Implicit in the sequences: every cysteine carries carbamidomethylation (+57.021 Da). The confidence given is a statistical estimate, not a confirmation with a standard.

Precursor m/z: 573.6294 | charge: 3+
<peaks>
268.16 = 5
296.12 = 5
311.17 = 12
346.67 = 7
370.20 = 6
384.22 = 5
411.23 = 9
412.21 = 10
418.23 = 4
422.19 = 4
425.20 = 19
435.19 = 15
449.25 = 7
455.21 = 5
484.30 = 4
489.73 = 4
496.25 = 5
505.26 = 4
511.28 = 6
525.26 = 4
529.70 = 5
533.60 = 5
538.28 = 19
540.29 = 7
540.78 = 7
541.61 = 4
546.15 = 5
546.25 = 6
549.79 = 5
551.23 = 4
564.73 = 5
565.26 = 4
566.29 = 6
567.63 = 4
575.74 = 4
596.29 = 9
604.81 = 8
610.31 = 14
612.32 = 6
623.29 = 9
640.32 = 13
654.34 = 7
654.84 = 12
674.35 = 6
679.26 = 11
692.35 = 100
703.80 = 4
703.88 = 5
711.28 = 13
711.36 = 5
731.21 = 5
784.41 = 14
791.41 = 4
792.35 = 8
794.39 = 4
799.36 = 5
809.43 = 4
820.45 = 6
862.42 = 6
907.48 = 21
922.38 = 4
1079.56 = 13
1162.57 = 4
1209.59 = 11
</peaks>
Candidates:
1. TPNVVEATSKPGLYDK [confident, 99%]
Monoisotopic mass: 1717.8887 Da | Intensity explained: 58% | Bonds covered: 11 of 15 | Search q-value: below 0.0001 | Observed mass: 1717.866 Da
Assigned peaks:
- 425.20: y3
- 538.28: y4
- 692.35: y6
- 820.45: y7
- 907.48: y8
- 1079.56: y10
- 540.29: y10++
- 604.81: y11++
- 654.34: y12++
- 703.88: y13++
- 809.43: y15++
- 412.21: b4
- 511.28: b5
- 640.32: b6
- 711.36: b7
- 674.35: y6-H2O
- 496.25: y9-NH3++
- 596.29: y11-NH3++
- 296.12: b3-NH3
- 623.29: b6-NH3
- 794.39: b8-H2O
- 505.26: b10-H2O++
- 567.63: parent-H2O+++
- 268.16: internal-PGL
- 311.17: internal-PNV
- 546.25: internal-PGLYD
- 610.31: internal-PNVVEA

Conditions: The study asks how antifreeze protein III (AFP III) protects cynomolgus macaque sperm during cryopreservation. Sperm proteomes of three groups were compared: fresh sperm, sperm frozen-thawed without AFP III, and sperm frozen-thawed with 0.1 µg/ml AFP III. Cleavage enzyme: trypsin. Data were collected on timsTOF Pro.